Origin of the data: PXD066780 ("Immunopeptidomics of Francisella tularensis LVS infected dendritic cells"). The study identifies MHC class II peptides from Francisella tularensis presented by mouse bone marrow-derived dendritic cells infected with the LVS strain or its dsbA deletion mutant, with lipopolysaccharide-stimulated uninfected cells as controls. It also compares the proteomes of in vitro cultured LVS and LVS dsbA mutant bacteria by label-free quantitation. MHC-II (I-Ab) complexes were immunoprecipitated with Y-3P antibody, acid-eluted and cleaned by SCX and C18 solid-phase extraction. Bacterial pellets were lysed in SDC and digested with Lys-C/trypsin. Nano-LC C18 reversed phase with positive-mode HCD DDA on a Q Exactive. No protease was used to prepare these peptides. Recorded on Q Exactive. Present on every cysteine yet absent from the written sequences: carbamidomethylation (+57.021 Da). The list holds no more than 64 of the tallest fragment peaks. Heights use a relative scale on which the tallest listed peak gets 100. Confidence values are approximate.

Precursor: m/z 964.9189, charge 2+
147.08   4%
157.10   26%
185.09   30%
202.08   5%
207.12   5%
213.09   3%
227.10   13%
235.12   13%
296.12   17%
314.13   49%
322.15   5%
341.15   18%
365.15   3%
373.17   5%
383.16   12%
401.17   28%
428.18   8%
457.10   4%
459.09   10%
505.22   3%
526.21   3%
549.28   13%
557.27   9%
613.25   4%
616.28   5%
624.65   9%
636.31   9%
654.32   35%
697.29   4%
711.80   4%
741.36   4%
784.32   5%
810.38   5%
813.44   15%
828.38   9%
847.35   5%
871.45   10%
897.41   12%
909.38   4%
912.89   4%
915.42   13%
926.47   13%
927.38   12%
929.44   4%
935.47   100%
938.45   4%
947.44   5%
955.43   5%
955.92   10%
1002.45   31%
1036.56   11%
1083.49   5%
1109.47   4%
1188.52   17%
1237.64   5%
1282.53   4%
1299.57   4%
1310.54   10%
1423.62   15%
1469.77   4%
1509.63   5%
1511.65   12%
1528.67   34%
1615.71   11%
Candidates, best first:
* SPESPDQWSSSSPHSNIS 99%
Modifications: none | Elemental formula: C80H117N23O33 | Theoretical neutral mass: 1927.8184 Da | Mass error: +2.5 ppm | Explained intensity: 64% | Backbone bonds with an ion: 12 of 17 | Source protein: Neurogenic locus notch homolog protein 1 (Notch1, Q01705) | Position in protein: 2489-2506 | Protein's organism: Mus musculus | Neutral mass: 1927.823 Da | Order not fixed by the main ion series: S1-P2, P5-D6, S15-S18
Annotated peaks: a2 = 157.10; b2 = 185.09; internal SN = 202.08; internal PH-CO = 207.12; internal PD = 213.09; internal PE = 227.10; internal PH = 235.12; b3-H2O = 296.12; b3 = 314.13; internal SPH = 322.15; internal PDQ = 341.15; a4 = 373.17; b4-H2O = 383.16; b4 = 401.17; internal SPDQ = 428.18; internal PESPD = 526.21; internal PHSNI = 549.28; y5 = 557.27; b6 = 613.25; y6-H2O = 636.31; y6 = 654.32; y7 = 741.36; y8-H2O = 810.38; y8 = 828.38; b16-NH3++ = 847.35; y9-H2O = 897.41; b8-H2O = 909.38; y17-NH3++ = 912.89; y9 = 915.42; b8 = 927.38; y10 = 1002.45; y11 = 1188.52; y12-NH3 = 1299.57; b14 = 1509.63; y14-NH3 = 1511.65; y14 = 1528.67; y15 = 1615.71